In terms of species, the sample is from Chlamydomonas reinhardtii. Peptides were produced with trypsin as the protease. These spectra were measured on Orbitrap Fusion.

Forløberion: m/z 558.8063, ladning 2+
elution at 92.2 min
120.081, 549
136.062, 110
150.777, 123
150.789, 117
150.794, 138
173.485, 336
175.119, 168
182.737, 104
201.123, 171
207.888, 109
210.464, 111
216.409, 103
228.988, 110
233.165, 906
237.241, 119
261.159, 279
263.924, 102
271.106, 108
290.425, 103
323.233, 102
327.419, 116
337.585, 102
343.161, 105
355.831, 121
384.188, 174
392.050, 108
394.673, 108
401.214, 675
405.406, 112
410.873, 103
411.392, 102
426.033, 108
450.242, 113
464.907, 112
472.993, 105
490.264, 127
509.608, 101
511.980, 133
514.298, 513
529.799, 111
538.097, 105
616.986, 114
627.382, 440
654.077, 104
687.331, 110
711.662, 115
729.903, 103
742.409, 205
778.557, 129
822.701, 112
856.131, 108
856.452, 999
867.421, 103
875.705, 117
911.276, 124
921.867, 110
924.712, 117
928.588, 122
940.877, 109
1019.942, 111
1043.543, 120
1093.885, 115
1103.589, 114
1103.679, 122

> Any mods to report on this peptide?
No.

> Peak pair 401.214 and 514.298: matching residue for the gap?
Delta = 113.084; match: leucine or isoleucine (L/I) (residue mass 113.084).

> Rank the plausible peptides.
FLNDLLPER
Match probability: 99%

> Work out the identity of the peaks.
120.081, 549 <Imm-F>
136.062, 110 <none>
150.777, 123 <none>
150.789, 117 <none>
150.794, 138 <none>
173.485, 336 <none>
175.119, 168 <y1>
182.737, 104 <none>
201.123, 171 <none>
207.888, 109 <none>
210.464, 111 <none>
216.409, 103 <none>
228.988, 110 <none>
233.165, 906 <a2>
237.241, 119 <none>
261.159, 279 <b2>
263.924, 102 <none>
271.106, 108 <none>
290.425, 103 <none>
323.233, 102 <none>
327.419, 116 <none>
337.585, 102 <none>
343.161, 105 <internal LND>
355.831, 121 <none>
384.188, 174 <y3-NH3>
392.050, 108 <none>
394.673, 108 <none>
401.214, 675 <y3>
405.406, 112 <none>
410.873, 103 <none>
411.392, 102 <none>
426.033, 108 <none>
450.242, 113 <none>
464.907, 112 <none>
472.993, 105 <none>
490.264, 127 <none>
509.608, 101 <none>
511.980, 133 <none>
514.298, 513 <y4>
529.799, 111 <none>
538.097, 105 <none>
616.986, 114 <none>
627.382, 440 <y5>
654.077, 104 <none>
687.331, 110 <none>
711.662, 115 <none>
729.903, 103 <none>
742.409, 205 <y6>
778.557, 129 <none>
822.701, 112 <none>
856.131, 108 <none>
856.452, 999 <y7>
867.421, 103 <none>
875.705, 117 <none>
911.276, 124 <none>
921.867, 110 <none>
924.712, 117 <none>
928.588, 122 <none>
940.877, 109 <none>
1019.942, 111 <none>
1043.543, 120 <none>
1093.885, 115 <none>
1103.589, 114 <none>
1103.679, 122 <none>

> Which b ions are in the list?
b2.

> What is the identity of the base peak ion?
The ion observed at m/z 856.452 is y7. It represents the last 7 residues (NDLLPER), charge 1+.

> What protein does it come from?
CMP/dCMP-type deaminase domain-containing protein (CHLRE_13g570550v5, A0A2K3CZM2), residues 167 to 175.